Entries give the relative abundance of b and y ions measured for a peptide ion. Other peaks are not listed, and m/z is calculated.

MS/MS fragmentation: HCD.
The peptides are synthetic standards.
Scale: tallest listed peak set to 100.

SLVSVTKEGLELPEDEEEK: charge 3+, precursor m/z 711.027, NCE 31
147.113/37 <y(1)>
201.123/100 <b(2)>
203.103/1 <y(3) 2+>
300.192/16 <b(3)>
387.224/11 <b(4)>
405.198/8 <y(3)>
438.185/54 <y(7) 2+>
486.292/6 <b(5)>
494.727/7 <y(8) 2+>
534.241/10 <y(4)>
587.340/3 <b(6)>
615.790/9 <y(10) 2+>
649.268/16 <y(5)>
772.870/9 <y(13) 2+>
778.310/12 <y(6)>
823.394/11 <y(14) 2+>
875.363/62 <y(7)>
916.444/15 <y(16) 2+>
928.462/8 <b(17) 2+>
965.978/20 <y(17) 2+>
988.447/35 <y(8)>
1117.490/12 <y(9)>
1143.626/7 <b(11)>
1256.710/3 <b(12)>
1287.595/4 <y(11)>
1416.638/6 <y(12)>
1645.780/2 <y(14)>

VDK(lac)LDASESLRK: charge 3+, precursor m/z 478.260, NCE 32
147.113/91 <y(1)>
208.113/5 <b(3) 2+>
208.653/2 <y(3) 2+>
215.103/40 <b(2)>
252.169/6 <y(4) 2+>
303.214/13 <y(2)>
316.690/11 <y(5) 2+>
322.169/10 <b(5) 2+>
360.206/45 <y(6) 2+>
395.725/35 <y(7) 2+>
401.203/20 <b(7) 2+>
415.219/48 <b(3)>
416.298/6 <y(3)>
453.238/22 <y(8) 2+>
503.330/52 <y(4)>
509.240/3 <b(9) 2+>
509.780/52 <y(9) 2+>
528.303/4 <b(4)>
609.838/62 <y(10) 2+>
632.373/38 <y(5)>
643.330/20 <b(5)>
667.352/100 <y(11) 2+>
719.405/30 <y(6)>
790.442/45 <y(7)>
905.469/74 <y(8)>
1018.553/40 <y(9)>

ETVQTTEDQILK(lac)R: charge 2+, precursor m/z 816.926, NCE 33
175.119/100 <y(1)>
231.098/21 <b(2)>
330.166/13 <b(3)>
375.235/15 <y(2)>
488.319/26 <y(3)>
601.403/9 <y(4)>
729.462/11 <y(5)>
844.489/17 <y(6)>
973.531/10 <y(7)>
1032.448/56 <b(9)>
1074.579/12 <y(8)>
1175.627/14 <y(9)>

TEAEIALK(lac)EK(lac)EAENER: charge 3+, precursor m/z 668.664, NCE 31
175.119/100 <y(1)>
231.098/19 <b(2)>
274.127/10 <y(4) 2+>
302.135/10 <b(3)>
418.204/7 <y(3)>
431.177/16 <b(4)>
544.261/22 <b(5)>
547.247/27 <y(4)>
615.298/16 <b(6)>
618.284/40 <y(5)>
728.383/10 <b(7)>
747.327/24 <y(6)>
887.447/20 <y(14) 2+>
915.436/2 <b(15) 2+>
928.499/1 <b(8)>
947.443/52 <y(7)>
1076.485/5 <y(8)>
1276.602/4 <y(9)>
1389.686/2 <y(10)>

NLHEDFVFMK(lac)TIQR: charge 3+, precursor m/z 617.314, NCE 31
175.119/93 <y(1)>
228.134/15 <b(2)>
303.178/52 <y(2)>
359.216/29 <y(5) 2+>
365.193/31 <b(3)>
416.262/44 <y(3)>
424.737/10 <y(6) 2+>
494.236/18 <b(4)>
517.309/95 <y(4)>
609.263/47 <b(5)>
717.425/100 <y(5)>
756.331/95 <b(6)>
774.382/9 <b(12) 2+>
838.411/11 <b(13) 2+>
848.466/98 <y(6)>
855.400/79 <b(7)>
868.445/2 <y(13) 2+>
995.534/65 <y(7)>
1002.468/27 <b(8)>
1133.508/11 <b(9)>
1333.625/1 <b(10)>

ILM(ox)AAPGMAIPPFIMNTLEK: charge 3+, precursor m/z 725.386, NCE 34
147.113/14 <y(1)>
227.175/4 <b(2)>
276.155/9 <y(2)>
374.211/5 <b(3)>
389.239/2 <y(3)>
445.248/8 <b(4)>
490.287/3 <y(4)>
516.285/25 <b(5)>
546.792/19 <y(9) 2+>
595.318/100 <y(10) 2+>
604.330/7 <y(5)>
670.359/14 <b(7)>
735.371/17 <y(6)>
801.400/30 <b(8)>
848.455/14 <y(7)>
872.437/24 <b(9)>
985.521/2 <b(10)>
995.523/17 <y(8)>
1092.576/39 <y(9)>
1189.629/71 <y(10)>

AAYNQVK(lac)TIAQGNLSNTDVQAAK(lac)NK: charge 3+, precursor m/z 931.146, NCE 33
143.081/10 <b(2)>
147.113/19 <y(1)>
261.156/51 <y(2)>
302.177/13 <y(5) 2+>
306.145/10 <b(3)>
420.188/15 <b(4)>
424.219/5 <b(7) 2+>
461.272/66 <y(3)>
532.309/63 <y(4)>
548.246/26 <b(5)>
566.803/5 <b(10) 2+>
603.346/60 <y(5)>
647.315/26 <b(6)>
731.405/50 <y(6)>
830.473/36 <y(7)>
847.431/21 <b(7)>
922.479/3 <y(17) 2+>
945.500/49 <y(8)>
948.479/17 <b(8)>
1046.548/42 <y(9)>
1061.563/9 <b(9)>
1132.600/7 <b(10)>
1160.591/66 <y(10)>
1247.623/100 <y(11)>
1360.696/16 <y(24) 2+>
1360.707/16 <y(12)>
1474.750/7 <y(13)>
1531.771/15 <y(14)>
1730.867/5 <y(16)>

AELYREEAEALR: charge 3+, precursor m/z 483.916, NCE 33
175.119/25 <y(1)>
201.087/21 <b(2)>
288.203/3 <y(2)>
314.171/1 <b(3)>
359.240/11 <y(3)>
446.214/1 <b(7) 2+>
481.733/1 <b(8) 2+>
487.257/7 <y(8) 2+>
488.283/7 <y(4)>
559.320/10 <y(5)>
568.788/41 <y(9) 2+>
625.330/100 <y(10) 2+>
638.314/1 <b(11) 2+>
688.362/4 <y(6)>
689.852/21 <y(11) 2+>
762.378/2 <b(6)>
817.405/8 <y(7)>
891.421/7 <b(7)>
962.458/7 <b(8)>
1091.500/1 <b(9)>

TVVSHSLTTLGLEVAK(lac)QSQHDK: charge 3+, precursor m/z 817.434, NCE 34
147.113/100 <y(1)>
200.103/14 <y(3) 2+>
201.123/32 <b(2)>
262.140/24 <y(2)>
300.192/15 <b(3)>
387.224/9 <b(4)>
399.199/17 <y(3)>
471.736/9 <y(7) 2+>
614.289/22 <y(5)>
742.348/13 <y(6)>
920.494/98 <y(16) 2+>
942.464/37 <y(7)>
1013.501/45 <y(8)>
1096.600/33 <b(11)>
1112.569/23 <y(9)>
1241.612/13 <y(10)>
1338.726/12 <b(13)>
1411.718/13 <y(12)>

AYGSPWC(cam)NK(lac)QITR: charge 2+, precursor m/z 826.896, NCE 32
175.119/99 <y(1)>
235.108/100 <b(2)>
276.167/69 <y(2)>
292.129/84 <b(3)>
379.161/24 <b(4)>
389.251/32 <y(3)>
476.214/6 <b(5)>
517.309/39 <y(4)>
662.293/15 <b(6)>
689.316/3 <b(11) 2+>
709.846/13 <y(11) 2+>
717.425/31 <y(5)>
831.468/75 <y(6)>
936.367/2 <b(8)>
1361.663/2 <y(10)>
1418.685/18 <y(11)>